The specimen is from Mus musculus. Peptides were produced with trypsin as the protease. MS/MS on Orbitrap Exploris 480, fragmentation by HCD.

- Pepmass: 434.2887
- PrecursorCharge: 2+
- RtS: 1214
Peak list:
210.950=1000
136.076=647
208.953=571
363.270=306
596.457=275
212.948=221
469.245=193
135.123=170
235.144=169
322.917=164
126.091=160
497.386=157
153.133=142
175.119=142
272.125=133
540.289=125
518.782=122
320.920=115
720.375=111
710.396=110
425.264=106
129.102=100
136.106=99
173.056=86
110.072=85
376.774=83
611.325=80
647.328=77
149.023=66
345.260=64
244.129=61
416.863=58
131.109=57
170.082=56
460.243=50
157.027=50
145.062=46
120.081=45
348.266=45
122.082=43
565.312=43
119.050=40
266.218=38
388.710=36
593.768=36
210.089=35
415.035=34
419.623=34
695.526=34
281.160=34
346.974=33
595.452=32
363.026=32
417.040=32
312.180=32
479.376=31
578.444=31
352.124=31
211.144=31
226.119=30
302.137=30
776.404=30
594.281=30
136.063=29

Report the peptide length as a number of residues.
It has 8 residues.

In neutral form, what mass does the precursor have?
From (m/z − 1.00728) × 2 we get 866.563 Da.

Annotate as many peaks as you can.
153.133,y1 +K[Label:13C(6)]
266.218,y2 +L
363.270,y3 +P
497.386,y4 +K[Label:13C(6)]
596.457,y5 +V
695.526,y6 +V
348.266,y6^2
376.774,y7^2 +G
173.056,b2 +DG
272.125,b3 +V
135.123,y1-H2O
136.106,y1-NH3
345.260,y3-H2O
479.376,y4-H2O
145.062,a2
244.129,a3

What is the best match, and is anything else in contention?
DGVVK[Label:13C(6)]PLK[Label:13C(6)], high, 99%

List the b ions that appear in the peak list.
b2 and b3.

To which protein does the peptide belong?
Fatty acid synthase (Fasn, P19096), residues 1813 to 1820.